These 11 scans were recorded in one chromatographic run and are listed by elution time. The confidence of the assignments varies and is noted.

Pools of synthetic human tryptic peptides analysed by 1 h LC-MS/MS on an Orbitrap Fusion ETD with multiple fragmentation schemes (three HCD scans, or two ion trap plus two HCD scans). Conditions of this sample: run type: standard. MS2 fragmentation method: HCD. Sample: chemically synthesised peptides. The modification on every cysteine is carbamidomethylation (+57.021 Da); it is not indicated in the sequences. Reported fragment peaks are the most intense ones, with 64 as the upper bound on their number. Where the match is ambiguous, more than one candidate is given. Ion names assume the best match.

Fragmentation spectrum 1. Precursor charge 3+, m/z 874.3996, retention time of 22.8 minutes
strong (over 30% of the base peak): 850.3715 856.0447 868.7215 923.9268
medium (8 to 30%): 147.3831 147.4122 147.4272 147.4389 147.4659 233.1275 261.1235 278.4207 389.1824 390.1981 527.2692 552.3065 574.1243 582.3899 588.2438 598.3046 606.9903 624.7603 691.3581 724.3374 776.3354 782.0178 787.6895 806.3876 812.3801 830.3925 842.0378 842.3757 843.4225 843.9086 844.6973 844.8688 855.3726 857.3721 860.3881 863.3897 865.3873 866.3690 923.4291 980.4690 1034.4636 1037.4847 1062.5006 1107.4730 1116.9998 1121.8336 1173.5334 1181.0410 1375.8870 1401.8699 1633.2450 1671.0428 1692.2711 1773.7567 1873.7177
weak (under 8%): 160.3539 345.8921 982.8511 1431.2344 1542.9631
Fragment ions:
* 233.1275 = a2+
* 261.1235 = b2+
* 389.1824 = b3+
* 527.2692 = y4+
* 598.3046 = y5+
* 776.3354 = b6+
* 787.6895 = y20+++
* 806.3876 = y14-NH3++
* 843.4225 = y15++
* 855.3726 = b14++
* 868.7215 = prec-NH3+++
* 923.4291 = y16++
* 1116.9998 = y19++
* 1181.0410 = y20++
Interpretation: PYQCNICGKVCSQNSNLASHQR
Posterior probability: 90%
Also possible: none
Molecular formula: C105H169N37O36S3; Monoisotopic mass: 2620.1693 Da; Explained intensity: 27%; Observed mass: 2620.177 Da; Order taken from the database: P1-Y2, C4-I6, G8-N14, S15-L17, S19-R22

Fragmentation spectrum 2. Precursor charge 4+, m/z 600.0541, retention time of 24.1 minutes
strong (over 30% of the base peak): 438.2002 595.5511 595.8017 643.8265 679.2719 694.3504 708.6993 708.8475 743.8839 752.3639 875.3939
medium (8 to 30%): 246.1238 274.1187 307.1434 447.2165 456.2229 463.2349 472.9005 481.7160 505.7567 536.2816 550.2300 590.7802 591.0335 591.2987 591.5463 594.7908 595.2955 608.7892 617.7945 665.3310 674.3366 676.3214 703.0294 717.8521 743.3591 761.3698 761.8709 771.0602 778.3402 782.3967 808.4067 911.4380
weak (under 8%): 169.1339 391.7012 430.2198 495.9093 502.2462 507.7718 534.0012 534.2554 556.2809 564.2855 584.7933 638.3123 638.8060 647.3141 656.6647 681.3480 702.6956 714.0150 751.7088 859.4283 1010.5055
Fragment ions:
* 246.1238 = a2+
* 274.1187 = b2+
* 391.7012 = b7++
* 430.2198 = b3+
* 447.2165 = b8-H2O++
* 456.2229 = b8++
* 463.2349 = y14+++
* 505.7567 = b9++
* 507.7718 = y10++
* 536.2816 = y11++
* 556.2809 = b10++
* 595.5511 = prec-H2O++++
* 595.8017 = prec-NH3++++
* 643.8265 = y13++
* 656.6647 = y20+++
* 681.3480 = b6+
* 694.3504 = y14++
* 708.6993 = y21+++
* 743.8839 = y15++
* 782.3967 = b7+
* 808.4067 = y16++
* 911.4380 = b8+
* 1010.5055 = b9+
Interpretation: SWRPPGTEVTSQGPRQPSSSGAK
Posterior probability: 90%
Also possible: none
Molecular formula: C101H161N33O35; Monoisotopic mass: 2396.1833 Da; Explained intensity: 47%; Observed mass: 2396.187 Da; Order taken from the database: S1-W2, P4-G6, S11-Q12, P14-K23

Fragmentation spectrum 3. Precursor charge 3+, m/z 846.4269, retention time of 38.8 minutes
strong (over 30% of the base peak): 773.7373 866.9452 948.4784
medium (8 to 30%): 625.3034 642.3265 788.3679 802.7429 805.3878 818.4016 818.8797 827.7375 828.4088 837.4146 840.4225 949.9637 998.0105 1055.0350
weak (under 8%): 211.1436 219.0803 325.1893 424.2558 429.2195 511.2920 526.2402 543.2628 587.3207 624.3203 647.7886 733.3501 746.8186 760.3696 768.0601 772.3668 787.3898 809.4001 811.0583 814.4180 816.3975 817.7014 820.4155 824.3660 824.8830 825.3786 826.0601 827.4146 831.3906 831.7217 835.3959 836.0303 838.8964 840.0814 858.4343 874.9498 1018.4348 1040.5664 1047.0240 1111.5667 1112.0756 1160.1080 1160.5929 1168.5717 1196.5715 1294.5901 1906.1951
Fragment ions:
* 211.1436 = internal-PL
* 219.0803 = b2+
* 325.1893 = internal-PLN
* 424.2558 = internal-PLNV
* 429.2195 = b4+
* 526.2402 = b5-NH3+
* 543.2628 = b5+
* 587.3207 = internal-PLNVY
* 624.3203 = b6-H2O+
* 625.3034 = b6-NH3+
* 642.3265 = b6+
* 773.7373 = y21+++
* 787.3898 = b7-H2O+
* 788.3679 = b7-NH3+
* 802.7429 = y22+++
* 805.3878 = b7+
* 809.4001 = y15-H2O++
* 818.4016 = y15++
* 840.4225 = prec-H2O+++
* 858.4343 = y16-NH3++
* 866.9452 = y16++
* 948.4784 = y17++
* 998.0105 = y18++
* 1055.0350 = y19++
* 1111.5667 = y20++
* 1112.0756 = y20++ iso1
* 1160.1080 = y21++
Interpretation: MSPLNVYPPGENHMGLADTKIPR
Posterior probability: 90%
Also possible: none
Molecular formula: C111H177N31O33S2; Monoisotopic mass: 2536.2566 Da; Explained intensity: 73%; Observed mass: 2536.259 Da; Order taken from the database: P9-R23

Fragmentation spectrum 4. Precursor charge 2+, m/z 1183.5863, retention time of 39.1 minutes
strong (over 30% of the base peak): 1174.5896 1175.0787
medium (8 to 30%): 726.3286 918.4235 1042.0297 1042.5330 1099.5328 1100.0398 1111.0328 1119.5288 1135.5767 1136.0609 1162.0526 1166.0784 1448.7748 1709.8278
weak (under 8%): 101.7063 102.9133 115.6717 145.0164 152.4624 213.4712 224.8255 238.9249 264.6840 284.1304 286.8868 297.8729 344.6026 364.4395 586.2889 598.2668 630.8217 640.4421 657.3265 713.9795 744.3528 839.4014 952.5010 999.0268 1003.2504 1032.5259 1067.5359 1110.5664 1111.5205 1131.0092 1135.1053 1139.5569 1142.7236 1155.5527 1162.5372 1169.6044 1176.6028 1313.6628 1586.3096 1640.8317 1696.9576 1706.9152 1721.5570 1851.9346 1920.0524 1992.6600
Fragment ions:
* 586.2889 = b6+
* 598.2668 = y5+
* 657.3265 = b7+
* 726.3286 = y6+
* 744.3528 = b8+
* 839.4014 = y7+
* 918.4235 = b10+
* 952.5010 = y8+
* 1042.0297 = y20++
* 1042.5330 = y20++ iso1
* 1099.5328 = y21++
* 1139.5569 = y22-NH3++
* 1174.5896 = prec-H2O++
* 1175.0787 = prec-NH3++
* 1448.7748 = y13+
* 1640.8317 = b17+
* 1709.8278 = y16+
Interpretation: APDSSKASSSPGQLTLLQCGFSK
Posterior probability: 90%
Also possible: none
Molecular formula: C100H164N28O36S; Monoisotopic mass: 2365.1584 Da; Explained intensity: 54%; Observed mass: 2365.158 Da; Order taken from the database: A1-P2, S4-K6, P11-T15, C19-K23

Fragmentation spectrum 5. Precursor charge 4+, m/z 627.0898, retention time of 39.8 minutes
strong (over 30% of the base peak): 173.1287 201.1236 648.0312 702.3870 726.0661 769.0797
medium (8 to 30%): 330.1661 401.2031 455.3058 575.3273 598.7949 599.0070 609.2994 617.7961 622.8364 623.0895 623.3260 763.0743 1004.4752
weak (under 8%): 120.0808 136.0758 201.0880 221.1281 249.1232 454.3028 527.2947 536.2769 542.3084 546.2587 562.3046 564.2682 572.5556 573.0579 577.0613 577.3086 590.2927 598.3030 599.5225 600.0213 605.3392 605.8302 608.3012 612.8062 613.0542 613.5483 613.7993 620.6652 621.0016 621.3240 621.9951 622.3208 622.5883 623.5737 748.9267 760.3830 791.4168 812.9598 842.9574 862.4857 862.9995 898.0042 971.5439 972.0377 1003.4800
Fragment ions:
* 120.0808 = imm F
* 136.0758 = imm Y
* 173.1287 = a2+
* 201.0880 = internal-EA
* 201.1236 = b2+
* 330.1661 = b3+
* 401.2031 = b4+
* 542.3084 = y15+++
* 546.2587 = b5-H2O+
* 564.2682 = b5+
* 575.3273 = y16+++
* 577.0613 = y21++++
* 577.3086 = y21++++ iso1
* 599.0070 = y17+++
* 622.5883 = prec-H2O++++
* 622.8364 = prec-NH3++++
* 623.0895 = prec-NH3++++ iso1
* 648.0312 = y18+++
* 702.3870 = y19+++
* 726.0661 = y20+++
* 748.9267 = y14++
* 769.0797 = y21+++
* 812.9598 = y15++
* 862.4857 = y16++
* 898.0042 = y17++
* 971.5439 = y18++
* 972.0377 = y18++ iso1
Interpretation: SLEAYFAVQPRPSSEKIAAIAEK
Posterior probability: 90%
Also possible: none
Molecular formula: C113H181N29O35; Monoisotopic mass: 2504.3275 Da; Explained intensity: 68%; Observed mass: 2504.330 Da; Order taken from the database: S1-L2, P10-K23

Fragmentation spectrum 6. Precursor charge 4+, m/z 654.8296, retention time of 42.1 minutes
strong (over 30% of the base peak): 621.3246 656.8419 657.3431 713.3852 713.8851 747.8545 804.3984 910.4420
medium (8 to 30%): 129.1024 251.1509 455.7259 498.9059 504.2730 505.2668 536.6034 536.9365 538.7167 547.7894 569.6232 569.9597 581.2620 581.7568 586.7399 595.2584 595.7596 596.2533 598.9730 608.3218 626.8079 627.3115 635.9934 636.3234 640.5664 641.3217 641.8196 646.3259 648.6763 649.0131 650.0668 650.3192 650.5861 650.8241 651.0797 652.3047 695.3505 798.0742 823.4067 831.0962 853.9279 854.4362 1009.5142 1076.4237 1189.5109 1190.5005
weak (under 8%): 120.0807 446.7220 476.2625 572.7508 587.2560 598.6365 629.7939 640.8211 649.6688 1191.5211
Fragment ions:
* 120.0807 = imm F
* 129.1024 = y1-H2O+
* 251.1509 = b2+
* 446.7220 = y8-H2O++
* 455.7259 = y8++
* 498.9059 = b13+++
* 505.2668 = y9++
* 536.6034 = b14+++
* 536.9365 = b14+++ iso1
* 569.6232 = b15+++
* 569.9597 = b15+++ iso1
* 598.6365 = b16+++
* 598.9730 = b16+++ iso1
* 608.3218 = y5+
* 641.3217 = b17+++
* 641.8196 = b11++
* 650.3192 = prec-H2O++++
* 695.3505 = y6+
* 747.8545 = b13++
* 804.3984 = b14++
* 823.4067 = y7+
* 853.9279 = b15++
* 854.4362 = b15++ iso1
* 910.4420 = y8+
* 1009.5142 = y9+
Interpretation: IHPDSLPKYACPDLVSQSGFWAK
Posterior probability: 90%
Also possible: none
Molecular formula: C120H178N30O34S; Monoisotopic mass: 2615.2842 Da; Explained intensity: 34%; Observed mass: 2615.289 Da; Order taken from the database: I1-H2, P3-C11, P12-D13, G19-K23

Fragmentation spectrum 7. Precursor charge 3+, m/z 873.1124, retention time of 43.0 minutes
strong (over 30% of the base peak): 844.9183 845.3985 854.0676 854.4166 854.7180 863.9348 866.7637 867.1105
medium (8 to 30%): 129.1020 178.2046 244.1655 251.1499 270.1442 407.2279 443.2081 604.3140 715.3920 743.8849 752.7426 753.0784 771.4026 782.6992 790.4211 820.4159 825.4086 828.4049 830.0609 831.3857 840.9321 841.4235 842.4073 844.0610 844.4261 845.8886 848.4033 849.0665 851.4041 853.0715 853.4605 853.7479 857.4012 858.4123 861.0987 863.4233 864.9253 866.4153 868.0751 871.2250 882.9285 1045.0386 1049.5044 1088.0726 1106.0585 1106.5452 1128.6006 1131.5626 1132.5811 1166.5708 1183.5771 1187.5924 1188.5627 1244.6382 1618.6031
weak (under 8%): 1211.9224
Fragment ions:
* 129.1020 = y1-H2O+
* 244.1655 = y2+
* 407.2279 = y3+
* 443.2081 = b4+
* 715.3920 = y12++
* 743.8849 = b14++
* 771.4026 = y20+++
* 825.4086 = b15++
* 867.1105 = prec-H2O+++
* 882.9285 = b16++
* 1049.5044 = b19++
* 1088.0726 = y19++
* 1106.0585 = b20++
* 1131.5626 = y9+
* 1187.5924 = b21++
* 1188.5627 = b11+
* 1244.6382 = y10+
Interpretation: SAFHSTETIVDGKLYDAYVLYPK
Posterior probability: 90%
Also possible: none
Molecular formula: C122H181N27O37; Monoisotopic mass: 2616.3112 Da; Explained intensity: 31%; Observed mass: 2616.315 Da; Order taken from the database: S1-F3, S5-D11, G12-K13, A17-V19, P22-K23

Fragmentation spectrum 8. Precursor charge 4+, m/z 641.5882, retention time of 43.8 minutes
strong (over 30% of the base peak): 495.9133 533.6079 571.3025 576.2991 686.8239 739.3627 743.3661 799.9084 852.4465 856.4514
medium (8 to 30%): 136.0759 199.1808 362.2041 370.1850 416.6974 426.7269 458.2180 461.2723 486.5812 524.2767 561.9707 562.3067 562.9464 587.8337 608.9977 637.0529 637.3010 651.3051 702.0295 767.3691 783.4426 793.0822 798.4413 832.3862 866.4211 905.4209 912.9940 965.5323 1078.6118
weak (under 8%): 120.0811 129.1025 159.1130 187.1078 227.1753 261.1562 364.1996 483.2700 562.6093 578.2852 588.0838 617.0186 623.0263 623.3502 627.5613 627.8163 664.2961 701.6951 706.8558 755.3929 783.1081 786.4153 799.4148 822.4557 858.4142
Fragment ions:
* 129.1025 = y1-H2O+
* 136.0759 = imm Y
* 159.1130 = a2+
* 187.1078 = b2+
* 199.1808 = internal-LL-CO
* 227.1753 = internal-LL
* 261.1562 = y2+
* 362.2041 = y3+
* 370.1850 = y6++
* 426.7269 = y7++
* 458.2180 = b12+++
* 461.2723 = y4+
* 483.2700 = y8++
* 495.9133 = b13+++
* 533.6079 = b14+++
* 571.3025 = b15+++
* 576.2991 = y5+
* 608.9977 = b16+++
* 651.3051 = b11++
* 686.8239 = b12++
* 701.6951 = b18+++
* 702.0295 = b18+++ iso1
* 739.3627 = y6+
* 743.3661 = b13++
* 793.0822 = y20+++
* 799.9084 = b14++
* 852.4465 = y7+
* 856.4514 = b15++
* 912.9940 = b16++
* 965.5323 = y8+
* 1078.6118 = y9+
Interpretation: SVTHAYYRDAHALLLLYDVTNK
Posterior probability: 99%
Also possible: none
Molecular formula: C117H179N31O34; Monoisotopic mass: 2562.3231 Da; Explained intensity: 72%; Observed mass: 2562.324 Da; Order taken from the database: S1-V2, T3-H11, N21-K22

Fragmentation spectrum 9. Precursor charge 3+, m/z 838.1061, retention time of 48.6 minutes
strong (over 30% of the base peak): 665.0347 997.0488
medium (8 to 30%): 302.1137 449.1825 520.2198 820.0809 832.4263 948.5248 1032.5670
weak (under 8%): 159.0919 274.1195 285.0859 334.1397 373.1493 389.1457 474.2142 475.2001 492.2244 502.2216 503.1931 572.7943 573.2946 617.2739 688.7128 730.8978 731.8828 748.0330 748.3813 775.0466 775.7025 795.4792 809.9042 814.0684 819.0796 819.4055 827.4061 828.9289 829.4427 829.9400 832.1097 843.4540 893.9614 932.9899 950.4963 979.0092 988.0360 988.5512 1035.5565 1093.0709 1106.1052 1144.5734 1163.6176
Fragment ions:
* 159.0919 = imm W
* 274.1195 = a2+
* 302.1137 = b2+
* 334.1397 = internal-DFA
* 449.1825 = b3+
* 492.2244 = a4+
* 520.2198 = b4+
* 617.2739 = b5+
* 688.7128 = y20+++
* 827.4061 = b7+
* 832.1097 = prec-H2O+++
* 832.4263 = prec-NH3+++
* 843.4540 = y16++
* 948.5248 = y18++
* 988.0360 = y19-H2O++
* 997.0488 = y19++
* 1032.5670 = y20++
* 1106.1052 = y21++
* 1163.6176 = y22++
Interpretation: WDFAPPLPSDTFALAHTATVRAK
Posterior probability: 90%
Also possible: none
Molecular formula: C117H174N30O32; Monoisotopic mass: 2511.2910 Da; Explained intensity: 68%; Observed mass: 2511.296 Da; Order taken from the database: P6-L7, P8-K23

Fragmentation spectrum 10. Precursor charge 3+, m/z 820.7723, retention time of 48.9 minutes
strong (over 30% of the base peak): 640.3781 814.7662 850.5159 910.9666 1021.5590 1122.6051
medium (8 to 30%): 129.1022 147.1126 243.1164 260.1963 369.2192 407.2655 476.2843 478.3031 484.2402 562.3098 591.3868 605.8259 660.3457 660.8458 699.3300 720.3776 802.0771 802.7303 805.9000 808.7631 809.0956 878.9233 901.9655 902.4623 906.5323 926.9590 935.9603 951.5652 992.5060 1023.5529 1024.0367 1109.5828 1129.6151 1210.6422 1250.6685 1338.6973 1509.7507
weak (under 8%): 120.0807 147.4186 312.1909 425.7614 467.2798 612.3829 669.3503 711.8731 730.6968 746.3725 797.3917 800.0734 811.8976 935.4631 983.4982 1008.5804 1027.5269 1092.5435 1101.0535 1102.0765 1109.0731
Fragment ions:
* 120.0807 = imm F
* 129.1022 = y1-H2O+
* 147.1126 = y1+
* 260.1963 = y2+
* 312.1909 = internal-PLT
* 369.2192 = b7++
* 407.2655 = y3+
* 425.7614 = b8++
* 467.2798 = b9-H2O++
* 476.2843 = b9++
* 478.3031 = y4+
* 484.2402 = internal-PLTGD
* 562.3098 = b11++
* 591.3868 = y5+
* 605.8259 = b12++
* 612.3829 = a6+
* 640.3781 = b6+
* 660.3457 = y12-H2O++
* 660.8458 = b13-H2O++
* 669.3503 = y12++
* 711.8731 = b14-NH3++
* 720.3776 = b14++
* 746.3725 = y14-H2O++
* 797.3917 = y15-NH3++
* 805.9000 = y15++
* 814.7662 = prec-H2O+++
* 850.5159 = b8+
* 878.9233 = b17++
* 901.9655 = y17-H2O++
* 902.4623 = y17-NH3++
* 906.5323 = y8+
* 910.9666 = y17++
* 926.9590 = b18-NH3++
* 935.4631 = b18++
* 935.9603 = b18++ iso1
* 951.5652 = b9+
* 983.4982 = b19-NH3++
* 1008.5804 = b10+
* 1021.5590 = y9+
* 1027.5269 = b20++
* 1092.5435 = b21-NH3++
* 1101.0535 = b21++
* 1122.6051 = y10+
* 1210.6422 = b12+
* 1250.6685 = y11+
* 1338.6973 = b13+
* 1509.7507 = y14+
Interpretation: RPVSSIPLTGDSQTDSDIIAFIK
Posterior probability: 98%
Also possible: none
Molecular formula: C108H178N28O37; Monoisotopic mass: 2459.2908 Da; Explained intensity: 81%; Observed mass: 2459.295 Da; Order taken from the database: R1-I6, S16-D17

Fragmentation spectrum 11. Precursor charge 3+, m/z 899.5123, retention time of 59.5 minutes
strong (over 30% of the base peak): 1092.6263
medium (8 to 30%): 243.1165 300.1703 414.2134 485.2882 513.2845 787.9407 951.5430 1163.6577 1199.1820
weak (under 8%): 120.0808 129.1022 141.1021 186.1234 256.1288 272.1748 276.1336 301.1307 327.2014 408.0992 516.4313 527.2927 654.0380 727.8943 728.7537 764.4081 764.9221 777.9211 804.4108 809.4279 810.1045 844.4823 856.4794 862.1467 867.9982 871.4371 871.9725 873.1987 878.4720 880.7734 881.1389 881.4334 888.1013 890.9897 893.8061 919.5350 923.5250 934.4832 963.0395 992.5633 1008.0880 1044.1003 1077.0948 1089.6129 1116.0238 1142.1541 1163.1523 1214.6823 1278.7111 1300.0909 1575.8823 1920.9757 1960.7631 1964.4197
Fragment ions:
* 120.0808 = imm F
* 129.1022 = y1-H2O+
* 272.1748 = a2+
* 300.1703 = b2+
* 301.1307 = internal-WN
* 414.2134 = b3+
* 485.2882 = a4+
* 513.2845 = b4+
* 923.5250 = y16++
* 1044.1003 = y18++
* 1092.6263 = y19++
* 1142.1541 = y20++
* 1199.1820 = y21++
Interpretation: LWNVPQLPFIRVPPSIYDTSLLK
Posterior probability: 60%
Also possible: none
Observed mass: 2695.515 Da